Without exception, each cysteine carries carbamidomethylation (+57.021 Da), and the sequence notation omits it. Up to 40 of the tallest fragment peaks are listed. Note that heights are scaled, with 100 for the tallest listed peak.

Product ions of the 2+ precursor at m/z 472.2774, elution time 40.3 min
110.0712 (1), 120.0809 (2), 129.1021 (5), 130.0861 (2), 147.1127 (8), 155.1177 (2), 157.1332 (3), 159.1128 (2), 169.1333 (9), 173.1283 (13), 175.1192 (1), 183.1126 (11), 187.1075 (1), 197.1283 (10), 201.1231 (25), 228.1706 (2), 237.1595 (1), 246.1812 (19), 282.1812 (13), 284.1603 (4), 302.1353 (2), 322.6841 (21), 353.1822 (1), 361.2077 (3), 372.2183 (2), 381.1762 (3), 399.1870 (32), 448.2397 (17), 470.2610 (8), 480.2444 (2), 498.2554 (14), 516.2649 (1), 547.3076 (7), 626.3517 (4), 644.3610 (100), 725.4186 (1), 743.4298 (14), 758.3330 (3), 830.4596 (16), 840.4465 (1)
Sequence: LSVPVSDVK (firm, 99%)
Error: +1.7 ppm; Explained intensity: 92%; Cleavages seen: 8 of 8
Explained peaks:
644.36  y6
399.19  PVSD internal
201.12  b2
322.68  y6++
246.18  y2
448.24  y4
830.46  y8
743.43  y7
498.26  PVSDV internal
173.13  a2
282.18  b3-H2O
183.11  b2-H2O
197.13  VP internal
169.13  VP-CO internal
147.11  y1
547.31  y5
129.10  y1-H2O
626.35  y6-H2O
284.16  SVP internal
361.21  y3
302.14  VSD internal
228.17  y2-H2O
372.22  y7++
159.11  SV-CO internal
130.09  y1-NH3
187.11  SV internal
725.42  y7-H2O

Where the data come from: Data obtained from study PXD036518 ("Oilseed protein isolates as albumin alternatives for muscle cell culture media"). The sample: organism: Brassica napus; material: rapeseed protein isolate; extract: alkaline extraction, acid precipitation, soluble at pH 7.2, ultrafiltration 3 kDa. The proteins underwent trypsin digestion. Spectra were recorded on Orbitrap Exploris 480 using HCD fragmentation.